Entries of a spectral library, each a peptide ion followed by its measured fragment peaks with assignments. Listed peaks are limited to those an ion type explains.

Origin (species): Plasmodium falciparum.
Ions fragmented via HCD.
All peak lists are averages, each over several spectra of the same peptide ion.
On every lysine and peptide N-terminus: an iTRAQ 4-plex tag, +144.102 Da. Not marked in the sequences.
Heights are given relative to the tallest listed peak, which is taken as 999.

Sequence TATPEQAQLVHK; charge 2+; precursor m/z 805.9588
- 110.072 | 91 imm(H)
- 145.109 | 201 whole tag
- 218.162 | 158 a1
- 227.103 | 54 int PE
- 246.157 | 201 b1
- 289.199 | 40 a2
- 291.215 | 548 y1
- 317.195 | 208 b2
- 355.162 | 115 int PEQ
- 390.248 | 183 a3
- 400.232 | 675 b3-H2O
- 410.264 | 77 y2-H2O
- 418.243 | 476 b3
- 426.199 | 59 int PEQA
- 428.275 | 999 y2
- 527.344 | 343 y3
- 554.258 | 102 int PEQAQ
- 597.342 | 107 y9^2
- 639.349 | 31 y10-NH3^2
- 640.428 | 188 y4
- 644.339 | 108 b5
- 647.867 | 41 y10^2
- 667.343 | 124 int PEQAQL
- 751.461 | 67 y5-NH3
- 768.486 | 107 y5
- 772.397 | 130 b6
- 796.956 | 182 precursor-H2O^2
- 839.523 | 188 y6
- 843.435 | 121 b7
- 950.557 | 60 y7-NH3
- 967.583 | 93 y7
- 971.493 | 177 b8
- 1084.580 | 136 b9
- 1096.625 | 66 y8
- 1175.666 | 39 y9-H2O
- 1176.656 | 42 y9-NH3
- 1183.648 | 95 b10
- 1193.679 | 758 y9
- 1294.728 | 92 y10
- 1320.707 | 31 b11
- 1365.764 | 113 y11
Confidence: firm